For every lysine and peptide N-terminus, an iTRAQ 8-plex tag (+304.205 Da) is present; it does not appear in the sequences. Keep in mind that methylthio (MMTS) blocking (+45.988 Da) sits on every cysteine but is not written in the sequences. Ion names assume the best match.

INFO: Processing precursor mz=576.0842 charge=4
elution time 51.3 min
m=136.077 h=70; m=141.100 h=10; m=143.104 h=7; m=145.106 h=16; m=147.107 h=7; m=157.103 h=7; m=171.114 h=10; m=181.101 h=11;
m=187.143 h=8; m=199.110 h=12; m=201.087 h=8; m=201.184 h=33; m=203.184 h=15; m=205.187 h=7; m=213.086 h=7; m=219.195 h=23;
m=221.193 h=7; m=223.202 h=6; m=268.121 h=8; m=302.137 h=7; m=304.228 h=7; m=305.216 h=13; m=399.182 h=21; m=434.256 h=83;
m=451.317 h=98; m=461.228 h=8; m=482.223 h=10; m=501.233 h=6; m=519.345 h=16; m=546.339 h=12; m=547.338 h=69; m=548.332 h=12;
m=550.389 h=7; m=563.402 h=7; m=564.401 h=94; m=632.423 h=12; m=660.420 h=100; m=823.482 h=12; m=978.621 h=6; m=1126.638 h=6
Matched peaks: 451.317 [y1 +K], 564.401 [y2 +L], 978.621 [y6], 434.256 [b1 +E], 547.338 [b2 +L], 660.420 [b3 +L], 823.482 [b4 +Y], 519.345 [a2], 632.423 [a3], 201.087 [int AE], 136.077 [imm Y]
Candidate sequences:
1) ELLYGGTSPTAETILK, 0.90
Monoisotopic mass: 2300.3089 Da
Precursor mass error: -0.5 ppm
Bonds covered: 7 of 15
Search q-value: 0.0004
Measured neutral mass: 2300.308 Da

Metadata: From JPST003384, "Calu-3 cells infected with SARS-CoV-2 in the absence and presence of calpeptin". This sample is of Homo sapiens origin. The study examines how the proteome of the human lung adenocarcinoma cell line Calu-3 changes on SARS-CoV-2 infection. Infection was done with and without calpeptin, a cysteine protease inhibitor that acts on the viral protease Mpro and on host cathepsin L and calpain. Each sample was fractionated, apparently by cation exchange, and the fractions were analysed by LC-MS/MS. Experimental condition: strain: Calu-3; material: cells. The protease used was trypsin. Instrument for these spectra: TripleTOF 5600.